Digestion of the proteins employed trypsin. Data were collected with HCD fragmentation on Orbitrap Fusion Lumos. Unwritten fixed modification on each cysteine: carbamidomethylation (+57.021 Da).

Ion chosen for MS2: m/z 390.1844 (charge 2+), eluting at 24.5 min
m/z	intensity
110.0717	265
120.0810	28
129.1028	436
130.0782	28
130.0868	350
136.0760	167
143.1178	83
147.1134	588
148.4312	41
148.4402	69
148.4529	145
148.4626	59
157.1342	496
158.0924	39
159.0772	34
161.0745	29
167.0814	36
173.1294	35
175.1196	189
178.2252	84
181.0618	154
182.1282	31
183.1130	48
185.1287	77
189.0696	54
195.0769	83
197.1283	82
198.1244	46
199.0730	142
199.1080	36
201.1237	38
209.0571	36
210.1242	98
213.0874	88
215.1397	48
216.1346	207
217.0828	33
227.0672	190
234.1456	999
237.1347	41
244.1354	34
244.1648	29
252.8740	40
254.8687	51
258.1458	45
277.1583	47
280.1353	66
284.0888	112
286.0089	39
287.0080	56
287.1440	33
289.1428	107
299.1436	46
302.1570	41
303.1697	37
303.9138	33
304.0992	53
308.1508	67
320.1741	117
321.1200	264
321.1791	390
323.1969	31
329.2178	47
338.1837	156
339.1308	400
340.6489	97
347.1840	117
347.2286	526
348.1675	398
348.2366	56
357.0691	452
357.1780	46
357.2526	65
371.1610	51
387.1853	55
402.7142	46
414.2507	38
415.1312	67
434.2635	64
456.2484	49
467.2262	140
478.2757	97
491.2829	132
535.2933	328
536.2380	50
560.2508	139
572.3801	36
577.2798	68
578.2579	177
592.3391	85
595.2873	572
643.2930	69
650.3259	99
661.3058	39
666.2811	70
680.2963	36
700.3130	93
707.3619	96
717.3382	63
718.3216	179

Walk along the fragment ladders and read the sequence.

Converting the precursor at m/z 390.1844 (2+) to neutral mass gives 778.354 Da.

We read the y series from the C-terminus, starting from water plus a proton (19.018):
y1 147.1134: +128.0956 = K
y2 234.1456: +87.0322 = S
y3 347.2286: +113.0830 = L/I
y4 478.2757: +131.0471 = M
y5 535.2933: +57.0176 = G
y6 650.3259: +115.0326 = D
Step from the final y ion to the whole peptide (MH+): 129.04 = E

EDGMLSK, calculated mass 778.353 Da, is the peptide that was matched. The ladders do not distinguish L from I.

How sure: high
Peak annotations:
y1-H2O	129.1028
y1-NH3	130.0868
y1	147.1134
y2-H2O	216.1346
a2	217.0828
b2-H2O	227.0672
y2	234.1456
b3-H2O	284.0888
internal GML	302.1570
internal DGM	304.0992
y3-H2O	329.2178
y3	347.2286
b4-H2O	415.1312
y4	478.2757
y5	535.2933
y6	650.3259
Probably mixed in: QVHPDTGISSK (3+), giving y3 321.1791, y4 434.2635, y5 491.2829, y7 707.3619